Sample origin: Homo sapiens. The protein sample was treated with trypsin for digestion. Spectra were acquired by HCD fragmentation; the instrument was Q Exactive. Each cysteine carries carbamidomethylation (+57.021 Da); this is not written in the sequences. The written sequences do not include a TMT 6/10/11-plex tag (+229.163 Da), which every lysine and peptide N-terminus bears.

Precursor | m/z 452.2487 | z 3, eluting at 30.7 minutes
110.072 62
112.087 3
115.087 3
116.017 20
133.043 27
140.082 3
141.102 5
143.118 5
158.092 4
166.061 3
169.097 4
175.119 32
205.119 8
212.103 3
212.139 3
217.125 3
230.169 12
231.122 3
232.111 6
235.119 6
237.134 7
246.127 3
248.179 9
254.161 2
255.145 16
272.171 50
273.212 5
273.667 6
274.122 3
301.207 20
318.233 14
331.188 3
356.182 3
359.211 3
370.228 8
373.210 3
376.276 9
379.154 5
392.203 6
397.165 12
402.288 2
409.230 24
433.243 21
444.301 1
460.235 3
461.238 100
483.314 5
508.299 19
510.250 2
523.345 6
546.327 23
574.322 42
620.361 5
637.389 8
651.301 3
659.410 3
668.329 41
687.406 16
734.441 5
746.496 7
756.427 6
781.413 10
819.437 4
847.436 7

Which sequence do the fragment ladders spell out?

The precursor ion (m/z 452.2487, charge 3+) has a neutral mass of 1353.724 Da.

y-ion series, C-terminus onward, starting at 19.018 (water plus a proton):
y1 175.119: +156.101 = R
y2 272.171: +97.052 = P
y3 409.230: +137.059 = H
y4 508.299: +99.069 = V
y5 668.329: +160.030 = C(+57.02)
y6 781.413: +113.084 = L/I
From: last y ion; to: whole peptide (MH+); difference: 573.32 = an open gap

The b series is read from the N-terminus and starts from a proton (1.007):
b1 301.207: +300.200 = A with the terminal +229.16
b2 461.238: +160.031 = C(+57.02)
b3 574.322: +113.084 = L/I
b4 687.406: +113.084 = L/I
b5 847.436: +160.030 = C(+57.02)

Match = ACILCVHPR, mass (calc.) = 1353.721 Da. Caveat: nothing in these steps tells L from I.

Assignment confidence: confident
Fragment ions:
imm H	110.072
imm R-NH3	112.087
imm C(cam)	133.043
y1-NH3	158.092
y1	175.119
y3^2	205.119
cleaved tag	230.169
int(HP)	235.119
int(VH)	237.134
int(CI-CO)	246.127
y2-H2O	254.161
y2-NH3	255.145
y2	272.171
a1	273.212
int(CI)	274.122
b1	301.207
y3-NH3	392.203
int(CVH)	397.165
y3	409.230
a2	433.243
b2	461.238
y4	508.299
int(LCVH)	510.250
a3	546.327
b3	574.322
y5-NH3	651.301
a4	659.410
y5	668.329
b4	687.406
y6	781.413
a5	819.437
b5	847.436